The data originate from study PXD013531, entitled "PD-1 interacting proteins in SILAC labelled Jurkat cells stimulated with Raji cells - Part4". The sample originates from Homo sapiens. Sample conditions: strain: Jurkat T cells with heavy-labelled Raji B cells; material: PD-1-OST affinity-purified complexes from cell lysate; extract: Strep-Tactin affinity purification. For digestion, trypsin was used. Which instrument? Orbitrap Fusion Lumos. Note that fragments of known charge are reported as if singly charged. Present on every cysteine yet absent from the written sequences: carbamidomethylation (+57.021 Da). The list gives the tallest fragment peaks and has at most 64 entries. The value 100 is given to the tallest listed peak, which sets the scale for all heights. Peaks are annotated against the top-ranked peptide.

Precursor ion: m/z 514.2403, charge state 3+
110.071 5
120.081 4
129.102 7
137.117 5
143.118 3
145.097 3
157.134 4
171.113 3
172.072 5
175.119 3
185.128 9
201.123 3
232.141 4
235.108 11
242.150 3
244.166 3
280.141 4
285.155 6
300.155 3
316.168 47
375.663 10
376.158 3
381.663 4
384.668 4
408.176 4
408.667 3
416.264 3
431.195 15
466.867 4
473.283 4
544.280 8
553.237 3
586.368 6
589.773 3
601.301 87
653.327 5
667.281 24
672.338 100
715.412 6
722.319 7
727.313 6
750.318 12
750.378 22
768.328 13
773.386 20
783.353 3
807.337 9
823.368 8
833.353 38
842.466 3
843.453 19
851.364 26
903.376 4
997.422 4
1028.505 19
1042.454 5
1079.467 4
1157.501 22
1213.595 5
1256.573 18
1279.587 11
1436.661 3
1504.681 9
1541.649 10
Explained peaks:
y1 +R[Label:13C(6)15N(4)]: 185.128
y2 +M: 316.168
y3 +D: 431.195
y4 +L: 544.280
y5 +G: 601.301
y6 +A: 672.338
y7 +T: 773.386
b3 +AAH: 280.141
b6 +SEG: 553.237
b7 +N: 667.281
b8 +T: 768.328
b8(2+): 384.668
b8-18: 750.318
b8-18(2+): 375.663
b8-17(2+): 376.158
b9-18: 851.364
GL-28 internal: 143.118
GL internal: 171.113
GN internal: 172.072
AGL internal: 242.150
immonium H: 110.071
ID: AAHSEGNTTAGLDMR[Label:13C(6)15N(4)]
Confidence: 0.99
Theoretical neutral mass: 1539.6975 Da
Precursor error: +1.0 ppm
Matched intensity: 55%
Backbone bonds with an ion: 10 of 14
Species: Homo sapiens
Residues whose order the peaks leave open: A1-H3, S4-G6